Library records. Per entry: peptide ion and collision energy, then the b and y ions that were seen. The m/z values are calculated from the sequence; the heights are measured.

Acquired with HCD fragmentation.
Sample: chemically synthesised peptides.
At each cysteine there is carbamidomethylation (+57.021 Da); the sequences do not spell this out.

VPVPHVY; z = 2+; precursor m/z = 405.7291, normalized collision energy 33
-----
182.081	14 y1
197.128	28 b2
265.658	7 b5(2+)
281.150	8 y2
296.197	1 b3
356.195	24 y6(2+)
418.208	26 y3
515.261	100 y4
530.309	15 b5
614.330	11 y5
711.382	9 y6
-----

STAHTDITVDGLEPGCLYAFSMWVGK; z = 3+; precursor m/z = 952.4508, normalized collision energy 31
-----
147.113	12 y1
204.134	61 y2
303.203	50 y3
397.183	14 b4
463.733	9 b9(2+)
489.282	39 y4
498.231	17 b5
521.246	13 b10(2+)
613.258	42 b6
620.323	15 y5
707.354	36 y6
726.342	65 b7
758.360	49 y13(2+)
827.389	52 b8
854.423	49 y7
925.460	54 y8
926.458	51 b9
1041.485	40 b10
1088.523	62 y9
1098.506	100 b11
1201.607	27 y10
1211.590	32 b12
1340.633	99 b13
1361.638	14 y11
1418.660	16 y12
1515.712	78 y13
-----

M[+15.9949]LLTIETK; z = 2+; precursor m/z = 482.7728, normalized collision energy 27
-----
147.113	7 y1
248.160	31 y2
261.127	38 b2
352.713	2 y6(2+)
374.211	27 b3
377.203	12 y3
475.258	3 b4
490.287	16 y4
591.335	64 y5
704.419	100 y6
717.385	1 b6
817.503	15 y7
-----

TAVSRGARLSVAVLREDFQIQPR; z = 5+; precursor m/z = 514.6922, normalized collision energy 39
-----
173.092	47 b2
175.119	86 y1
258.150	3 b5(2+)
272.172	89 y2
400.230	56 y3
491.272	6 y12(3+)
500.288	8 b10(2+)
513.314	89 y4
549.823	14 b11(2+)
556.329	8 b16(3+)
585.341	28 b12(2+)
594.671	100 b17(3+)
594.810	6 y9(2+)
634.875	14 b13(2+)
641.373	33 y5
643.694	28 b18(3+)
651.352	22 y10(2+)
666.713	8 y17(3+)
685.720	22 y18(3+)
686.380	28 b19(3+)
700.886	25 y11(2+)
724.075	8 b20(3+)
736.404	58 y12(2+)
785.939	17 y13(2+)
788.441	89 y6
829.455	25 y14(2+)
885.997	17 y15(2+)
903.468	11 y7
1032.511	11 y8
-----

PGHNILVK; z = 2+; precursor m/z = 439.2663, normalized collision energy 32
-----
147.113	100 y1
155.081	14 b2
246.181	31 y2
260.137	15 b5(2+)
292.140	12 b3
316.679	6 b6(2+)
359.265	12 y3
362.229	32 y6(2+)
390.740	27 y7(2+)
406.183	29 b4
472.349	5 y4
519.267	71 b5
586.392	20 y5
632.352	55 b6
723.451	12 y6
731.420	19 b7
780.473	36 y7
-----

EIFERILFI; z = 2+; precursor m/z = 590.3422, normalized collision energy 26
-----
132.102	44 y1
243.134	17 b2
279.170	82 y2
661.440	8 y5
788.430	15 b6
790.482	16 y6
901.514	76 b7
937.551	100 y7
1048.583	33 b8
-----

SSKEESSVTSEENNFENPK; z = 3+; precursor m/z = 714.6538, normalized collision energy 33
-----
147.113	19 y1
175.071	8 b2
244.166	100 y2
303.166	8 b3
358.208	64 y3
368.161	4 b7(2+)
417.696	7 b8(2+)
432.209	16 b4
468.219	25 b9(2+)
487.251	41 y4
561.251	29 b5
634.320	49 y5
648.284	15 b6
735.316	48 b7
748.362	38 y6
828.355	4 b15(2+)
834.384	39 b8
862.405	71 y7
935.432	10 b9
991.448	57 y8
1022.464	8 b10
1120.491	22 y9
1151.506	7 b11
1207.523	30 y10
1308.570	12 y11
-----

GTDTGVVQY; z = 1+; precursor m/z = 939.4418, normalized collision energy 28
-----
159.076	4 b2
274.103	8 b3
310.140	28 y2
375.151	14 b4
409.208	28 y3
432.173	23 b5
508.277	2 y4
531.241	100 b6
565.298	2 y5
630.309	52 b7
666.346	4 y6
758.368	19 b8
-----

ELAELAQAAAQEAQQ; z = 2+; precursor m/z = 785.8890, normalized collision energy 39
-----
147.076	100 y1
243.134	45 b2
275.135	18 y2
314.171	82 b3
346.172	9 y3
443.214	31 b4
475.215	2 y4
556.298	14 b5
627.335	13 b6
755.393	8 b7
826.430	12 b8
897.468	5 b9
968.505	2 b10
-----

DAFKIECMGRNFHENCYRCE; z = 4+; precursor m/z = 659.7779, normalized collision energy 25
-----
148.060	27 y1
187.071	30 b2
308.091	9 y2
464.192	9 y3
515.690	10 y7(2+)
536.247	24 b13(3+)
575.319	11 b5
579.261	55 b14(3+)
617.275	34 b15(3+)
627.255	26 y4
644.917	18 y14(3+)
670.619	11 b16(3+)
687.931	31 y15(3+)
704.361	8 b6
725.626	100 y16(3+)
735.337	16 b12(2+)
768.324	93 y17(3+)
803.866	33 b13(2+)
817.347	45 y18(3+)
901.329	33 y6
1030.372	17 y7
1031.393	15 y15(2+)
-----

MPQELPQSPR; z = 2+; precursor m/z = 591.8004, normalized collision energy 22
-----
229.101	10 b2
292.661	5 y5(2+)
357.159	10 b3
359.204	5 y3
477.754	20 y8(2+)
486.202	15 b4
526.280	100 y9(2+)
584.315	80 y5
599.286	40 b5
697.399	15 y6
826.442	15 y7
954.500	15 y8
1051.553	5 y9
-----

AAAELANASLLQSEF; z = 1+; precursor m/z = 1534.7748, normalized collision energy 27
-----
214.119	3 b3
343.161	10 b4
456.245	29 b5
510.219	12 y4
527.282	37 b6
623.304	16 y5
641.325	37 b7
712.362	90 b8
736.388	6 y6
799.394	42 b9
823.420	21 y7
894.457	100 y8
912.479	43 b10
1025.563	46 b11
1079.537	3 y10
1153.621	17 b12
1240.653	8 b13
1369.696	5 b14
-----